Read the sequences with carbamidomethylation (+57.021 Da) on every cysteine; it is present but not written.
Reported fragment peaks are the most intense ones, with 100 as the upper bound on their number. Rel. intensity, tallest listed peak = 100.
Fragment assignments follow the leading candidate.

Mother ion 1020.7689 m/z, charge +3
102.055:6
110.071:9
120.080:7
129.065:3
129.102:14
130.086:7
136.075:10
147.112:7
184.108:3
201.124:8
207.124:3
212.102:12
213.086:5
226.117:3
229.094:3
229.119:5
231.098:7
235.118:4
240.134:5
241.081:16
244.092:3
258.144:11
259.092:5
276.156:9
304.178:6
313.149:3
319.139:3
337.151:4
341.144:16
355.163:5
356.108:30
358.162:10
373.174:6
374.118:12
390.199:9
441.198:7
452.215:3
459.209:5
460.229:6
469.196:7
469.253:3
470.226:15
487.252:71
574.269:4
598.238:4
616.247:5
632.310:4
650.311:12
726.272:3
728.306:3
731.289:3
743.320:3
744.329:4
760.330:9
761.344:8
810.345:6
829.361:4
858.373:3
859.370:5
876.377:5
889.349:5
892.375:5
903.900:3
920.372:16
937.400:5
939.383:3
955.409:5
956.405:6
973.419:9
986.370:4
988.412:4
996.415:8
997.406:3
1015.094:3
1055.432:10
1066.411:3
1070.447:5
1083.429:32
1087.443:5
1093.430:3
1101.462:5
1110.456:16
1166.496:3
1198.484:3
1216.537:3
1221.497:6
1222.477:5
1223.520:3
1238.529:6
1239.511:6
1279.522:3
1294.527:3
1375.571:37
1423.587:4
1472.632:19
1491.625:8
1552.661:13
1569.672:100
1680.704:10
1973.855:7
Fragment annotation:
- y1, 147.11
- y2, 276.16
- y3, 390.20
- y4, 487.25
- y5, 650.31
- y6, 810.35
- y7, 939.38
- y8, 996.42
- y9, 1110.46
- y10, 1238.53
- y11, 1375.57
- y12, 1472.63
- y13, 1569.67
- y17, 1973.86
- y19^2+, 1101.46
- b2, 259.09
- b3, 374.12
- b5, 616.25
- b7, 859.37
- b8, 973.42
- b9, 1087.44
- b13, 1491.63
- y1-H2O, 129.10
- y1-NH3, 130.09
- y2-H2O, 258.14
- y3-NH3, 373.17
- y4-NH3, 470.23
- y5-H2O, 632.31
- y9-NH3, 1093.43
- y10-NH3, 1221.50
- y12-NH3^2+, 728.31
- y13-NH3, 1552.66
- y14-H2O, 1680.70
- y15-H2O^2+, 876.38
- b2-H2O, 241.08
- b3-H2O, 356.11
- b4-H2O, 469.20
- b5-H2O, 598.24
- b8-H2O, 955.41
- b9-NH3, 1070.45
- a1, 102.06
- a2, 231.10
- precursor-NH3^3+, 1015.09
- internal GA, 129.07
- internal PN-CO, 184.11
- internal DL-CO, 201.12
- internal PH-CO, 207.12
- internal PN, 212.10
- internal NN, 229.09
- internal DL, 229.12
- internal PH, 235.12
- internal NE, 244.09
- internal NFG, 319.14
- internal PNE, 341.14
- internal GAEP, 355.16
- internal EDL, 358.16
- internal PPHQ, 460.23
- immonium H, 110.07
- immonium F, 120.08
- immonium Y, 136.08
Best candidate: EEDLEDKNNFGAEPPHQNGECYPNEK
Match probability: 99%
Modified residues: only the fixed ones; Formula: C128H186N36O50S; Mass error: +0.3 ppm; Explained intensity: 75%; Backbone bonds with an ion: 19 of 25; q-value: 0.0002; Observed mass: 3059.285 Da; Residues the ladder does not order: L4-E5, D6-K7, F10-E13

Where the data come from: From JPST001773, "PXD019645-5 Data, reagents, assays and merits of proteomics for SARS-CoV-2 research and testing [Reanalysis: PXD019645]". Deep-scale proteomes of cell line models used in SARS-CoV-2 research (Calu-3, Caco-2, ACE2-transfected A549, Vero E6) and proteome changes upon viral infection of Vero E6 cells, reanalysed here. The sample was digested using trypsin. Which instrument? Orbitrap Fusion Lumos.